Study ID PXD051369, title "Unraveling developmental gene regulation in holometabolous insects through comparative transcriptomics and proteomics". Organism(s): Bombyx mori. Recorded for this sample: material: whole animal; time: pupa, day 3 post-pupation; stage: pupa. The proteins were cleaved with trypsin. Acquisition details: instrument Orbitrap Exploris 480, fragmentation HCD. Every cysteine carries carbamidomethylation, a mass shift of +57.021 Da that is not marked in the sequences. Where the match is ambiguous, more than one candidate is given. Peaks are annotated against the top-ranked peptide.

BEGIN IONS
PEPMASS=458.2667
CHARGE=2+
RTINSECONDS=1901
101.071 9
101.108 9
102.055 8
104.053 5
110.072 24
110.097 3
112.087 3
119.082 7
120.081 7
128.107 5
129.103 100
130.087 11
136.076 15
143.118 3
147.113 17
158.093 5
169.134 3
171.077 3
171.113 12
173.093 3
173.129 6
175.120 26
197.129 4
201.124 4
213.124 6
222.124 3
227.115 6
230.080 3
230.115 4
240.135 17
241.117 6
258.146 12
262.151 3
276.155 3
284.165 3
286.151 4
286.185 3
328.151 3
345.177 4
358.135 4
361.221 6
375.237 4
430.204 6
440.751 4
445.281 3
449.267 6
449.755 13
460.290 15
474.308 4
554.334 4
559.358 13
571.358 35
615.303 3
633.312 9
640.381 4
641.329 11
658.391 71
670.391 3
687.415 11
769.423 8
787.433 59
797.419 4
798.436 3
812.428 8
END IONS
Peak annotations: {"y1 +R": 175.12, "y3 +SL": 375.24, "y4 +V": 474.31, "y5 +P": 571.36, "y5^2+": 286.19, "y6 +S": 658.39, "y7 +E": 787.43, "b2 +KE": 258.15, "b3 +S": 345.18, "y1-NH3": 158.09, "y5-NH3": 554.33, "y6-H2O": 640.38, "y7-H2O": 769.42, "b2-H2O": 240.14, "b2-NH3": 241.12, "b3-NH3": 328.15, "b5-H2O^2+": 262.15, "a1": 101.11, "precursor-H2O^2+": 449.27, "precursor-NH3^2+": 449.76, "int(PV-CO)": 169.13, "int(SL-CO)": 173.13, "int(PV)": 197.13, "int(SL)": 201.12, "immonium E": 102.06, "immonium R-NH3": 112.09}
First choice: KESPVSLR
Probability correct: 0.99
Modified residues: none
Chemical formula: C39H70N12O13
Monoisotopic mass: 914.5185 Da
Matched intensity: 48%
Bonds covered: 6 of 7
Protein match: Vitellogenin domain-containing protein (A0A8R2R577)
Residues the ladder does not order: S6-L7
Likely interfering peptide: NDQVVVSR [z=2] - b2 230.08, b3 358.14, y3 361.22, y4 460.29, y5 559.36, y6 687.42